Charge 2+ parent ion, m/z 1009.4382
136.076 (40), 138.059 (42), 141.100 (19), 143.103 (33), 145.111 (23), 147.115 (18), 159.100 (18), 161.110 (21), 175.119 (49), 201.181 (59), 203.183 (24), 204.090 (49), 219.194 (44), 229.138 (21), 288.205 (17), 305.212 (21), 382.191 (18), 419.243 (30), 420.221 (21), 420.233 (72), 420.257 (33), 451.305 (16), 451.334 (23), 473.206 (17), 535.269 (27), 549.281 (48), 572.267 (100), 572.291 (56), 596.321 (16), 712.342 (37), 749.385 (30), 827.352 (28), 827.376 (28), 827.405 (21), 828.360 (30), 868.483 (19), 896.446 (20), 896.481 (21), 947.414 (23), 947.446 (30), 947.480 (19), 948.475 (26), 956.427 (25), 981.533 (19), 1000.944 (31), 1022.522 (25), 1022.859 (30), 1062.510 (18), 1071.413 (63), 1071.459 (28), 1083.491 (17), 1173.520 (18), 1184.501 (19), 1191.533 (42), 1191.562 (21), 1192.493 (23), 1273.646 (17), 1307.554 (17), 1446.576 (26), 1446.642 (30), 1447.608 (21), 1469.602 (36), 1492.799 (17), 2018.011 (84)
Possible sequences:
1. [iTRAQ8plex]-DEYDEDLFDYYAR 99%
Mass error: -13.7 ppm; Matched intensity: 32%; Bonds covered: 8 of 12; From protein: Probable glutamyl endopeptidase, chloroplastic (Ahy_A06g027117, A0A445CMP0); Protein positions: 363-375; Neutral mass: 2016.862 Da
Identified fragments: b1+ 420.233, y4+ 572.291, y1+ 175.119, b2+ 549.281, y9+ 1191.533, Y immonium 136.076, b3+ 712.342, y11+ 1469.602, parent-NH3++ 1000.944, y7+ 947.446, b9+ 1446.642, b4+ 827.376, b6+ 1071.459, b5+ 956.427, whole tag 305.212, y8+ 1062.510, y9-H2O+ 1173.520

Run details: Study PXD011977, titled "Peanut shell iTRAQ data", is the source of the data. The sample was prepared from Arachis hypogaea. Experimental condition: run type: fraction series; material: shell; extract: high-pH reversed-phase peptide fraction; itraq channels: mixed treatment conditions. Enzymatic digestion was performed using trypsin. Spectra were acquired on TripleTOF 5600.